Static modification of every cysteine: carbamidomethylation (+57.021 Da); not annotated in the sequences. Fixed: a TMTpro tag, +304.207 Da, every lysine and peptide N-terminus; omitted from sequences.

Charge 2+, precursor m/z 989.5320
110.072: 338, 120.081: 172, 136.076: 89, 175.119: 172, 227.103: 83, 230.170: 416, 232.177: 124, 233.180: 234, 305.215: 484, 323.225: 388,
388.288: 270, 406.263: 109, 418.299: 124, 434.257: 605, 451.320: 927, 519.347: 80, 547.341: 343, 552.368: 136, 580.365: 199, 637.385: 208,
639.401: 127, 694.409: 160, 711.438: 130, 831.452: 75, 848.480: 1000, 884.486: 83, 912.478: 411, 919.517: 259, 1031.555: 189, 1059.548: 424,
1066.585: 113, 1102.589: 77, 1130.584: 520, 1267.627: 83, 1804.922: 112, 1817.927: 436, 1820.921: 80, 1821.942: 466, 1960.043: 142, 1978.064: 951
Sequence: EIFW(+31.99)FAPNGEK
Estimated confidence: 0.90
Monoisotopic mass: 1977.0493 Da
Error: +0.1 ppm
Share of listed intensity explained: 66%
Bond coverage: 9 of 10
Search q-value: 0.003
Protein: Neural cell adhesion molecule 1 (NCAM1, A0A9F5MQT0)
Protein positions: 49-59
Species: Python bivittatus
Order not fixed by the main ion series: P7-N8
What each peak is:
m/z 848.480: y5
m/z 1978.064: p
m/z 451.320: y1
m/z 434.257: b1
m/z 1130.584: b6
m/z 305.215: tag ion
m/z 1059.548: b5
m/z 912.478: b4
m/z 547.341: b2
m/z 919.517: y6
m/z 637.385: y3
m/z 580.365: y2
m/z 1031.555: a5
m/z 120.081: Imm-F
m/z 694.409: b3
m/z 1066.585: y7
m/z 406.263: a1
m/z 884.486: a4
m/z 1267.627: y8-NH3
m/z 519.347: a2
m/z 1102.589: a6
m/z 831.452: y5-NH3

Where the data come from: The biological material was derived from Python bivittatus. Ventricle lysed in SDS buffer, reduced/alkylated, SP3 digestion with Lys-C/trypsin, TMTpro 16-plex labelling, high-pH reversed-phase fractionation into 12 fractions, nano C18 LC on Q Exactive HF-X, HCD MS2 data-dependent top-15. Sample details: material: heart ventricle tissue; mixed: pooled feeding timepoints (TMT multiplex). Proteins were proteolysed with trypsin. Note that the instrument was Q Exactive HF-X. Where isotope peaks gave a fragment's charge, it was converted to its singly charged m/z.